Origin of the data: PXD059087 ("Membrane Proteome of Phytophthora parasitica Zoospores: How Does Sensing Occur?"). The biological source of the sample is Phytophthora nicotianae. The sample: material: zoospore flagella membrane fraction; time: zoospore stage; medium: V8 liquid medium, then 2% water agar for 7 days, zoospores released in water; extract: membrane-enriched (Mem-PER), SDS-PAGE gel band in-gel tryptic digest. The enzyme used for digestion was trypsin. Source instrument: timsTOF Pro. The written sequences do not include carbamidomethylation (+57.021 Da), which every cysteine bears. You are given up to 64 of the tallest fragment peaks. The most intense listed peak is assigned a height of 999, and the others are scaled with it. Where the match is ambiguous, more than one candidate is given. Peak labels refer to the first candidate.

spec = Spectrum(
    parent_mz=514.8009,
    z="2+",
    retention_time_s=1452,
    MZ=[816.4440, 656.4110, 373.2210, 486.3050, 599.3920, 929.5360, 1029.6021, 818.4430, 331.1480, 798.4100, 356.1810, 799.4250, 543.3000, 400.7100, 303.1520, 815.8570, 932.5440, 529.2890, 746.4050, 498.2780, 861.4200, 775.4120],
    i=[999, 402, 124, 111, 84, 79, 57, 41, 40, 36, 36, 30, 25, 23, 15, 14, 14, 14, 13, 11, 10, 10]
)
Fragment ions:
| m/z | ion |
|---|---|
| 816.4440 | y7 |
| 656.4110 | y6 |
| 373.2210 | y3 |
| 486.3050 | y4 |
| 599.3920 | y5 |
| 929.5360 | y8 |
| 331.1480 | internal ICG |
| 799.4250 | y7-17 |
| 543.3000 | b5 |
Best candidate: VICGILPTR - 99%
Mods: only the fixed ones
Precursor error: +2.3 ppm
Share of listed intensity explained: 87%
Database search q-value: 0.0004
Source protein: Temptin (AM587_10005730, W2P0R5)
Measured neutral mass: 1027.587 Da
Order not fixed by the main ion series: P7-R9